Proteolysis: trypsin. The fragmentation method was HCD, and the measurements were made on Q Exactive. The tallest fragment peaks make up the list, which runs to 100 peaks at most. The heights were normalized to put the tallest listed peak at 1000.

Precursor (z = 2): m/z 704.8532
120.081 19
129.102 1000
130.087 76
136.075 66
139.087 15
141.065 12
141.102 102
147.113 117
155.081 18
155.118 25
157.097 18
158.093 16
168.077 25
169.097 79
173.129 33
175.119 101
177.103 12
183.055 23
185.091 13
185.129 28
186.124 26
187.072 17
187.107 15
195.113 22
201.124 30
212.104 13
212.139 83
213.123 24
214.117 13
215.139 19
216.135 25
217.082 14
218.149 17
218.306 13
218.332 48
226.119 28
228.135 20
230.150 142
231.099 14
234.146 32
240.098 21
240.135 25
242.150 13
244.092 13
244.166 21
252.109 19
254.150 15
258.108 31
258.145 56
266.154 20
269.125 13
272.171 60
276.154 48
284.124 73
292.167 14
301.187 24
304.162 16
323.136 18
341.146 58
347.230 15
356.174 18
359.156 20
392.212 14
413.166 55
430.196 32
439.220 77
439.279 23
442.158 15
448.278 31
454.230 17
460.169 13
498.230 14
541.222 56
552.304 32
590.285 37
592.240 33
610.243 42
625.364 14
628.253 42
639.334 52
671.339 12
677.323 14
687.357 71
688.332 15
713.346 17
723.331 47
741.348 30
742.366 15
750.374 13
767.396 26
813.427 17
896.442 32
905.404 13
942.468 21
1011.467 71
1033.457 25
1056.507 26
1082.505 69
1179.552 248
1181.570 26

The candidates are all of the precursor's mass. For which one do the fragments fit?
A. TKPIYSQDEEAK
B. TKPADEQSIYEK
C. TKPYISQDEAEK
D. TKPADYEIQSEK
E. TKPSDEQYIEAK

B

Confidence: near certain
Peak identities: [(129.102, "y1-H2O"), (130.087, "y1-NH3"), (136.075, "imm. Y"), (147.113, "y1"), (212.139, "b2-H2O"), (213.123, "b2-NH3"), (230.150, "b2"), (258.145, "y2-H2O"), (276.154, "y2"), (284.124, "int PAD"), (413.166, "int PADE"), (439.220, "y3"), (460.169, "int DEQS"), (552.304, "y4"), (590.285, "y10(2+)"), (639.334, "y5"), (750.374, "y6-NH3"), (767.396, "y6"), (896.442, "y7"), (1011.467, "y8"), (1082.505, "y9"), (1179.552, "y10")]